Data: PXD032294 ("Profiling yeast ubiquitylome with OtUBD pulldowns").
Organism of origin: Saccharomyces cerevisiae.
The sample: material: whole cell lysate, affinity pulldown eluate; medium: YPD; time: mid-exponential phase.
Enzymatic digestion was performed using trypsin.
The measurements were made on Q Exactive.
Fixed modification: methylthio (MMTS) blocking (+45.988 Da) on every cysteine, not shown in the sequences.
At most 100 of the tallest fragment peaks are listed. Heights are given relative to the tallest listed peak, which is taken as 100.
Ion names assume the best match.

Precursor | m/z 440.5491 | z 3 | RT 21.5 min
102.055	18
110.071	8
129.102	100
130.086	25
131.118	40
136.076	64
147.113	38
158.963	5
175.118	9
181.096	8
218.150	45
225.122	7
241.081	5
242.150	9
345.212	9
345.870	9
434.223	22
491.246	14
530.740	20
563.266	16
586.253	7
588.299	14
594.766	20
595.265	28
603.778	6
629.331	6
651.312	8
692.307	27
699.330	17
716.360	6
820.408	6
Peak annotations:
147.113,y1+
218.150,y2+
434.223,y4+
563.266,y5+
692.307,y6+
820.408,y7+
603.778,y10++
242.150,b2+
129.102,y1-H2O+
130.086,y1-NH3+
530.740,y9-H2O++
594.766,y10-H2O++
595.265,y10-NH3++
225.122,b2-NH3+
102.055,imm(E)
Best candidate: LQEEKEESEAK [99%]
Theoretical neutral mass: 1318.6252 Da | Precursor mass error: +0.2 ppm | Share of listed intensity explained: 63% | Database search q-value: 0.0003 | Protein match: RQC trigger complex subunit RQT4 (RQT4, P36119) | Organism: Saccharomyces cerevisiae | Observed mass: 1318.625 Da | Order taken from the database: S8-E9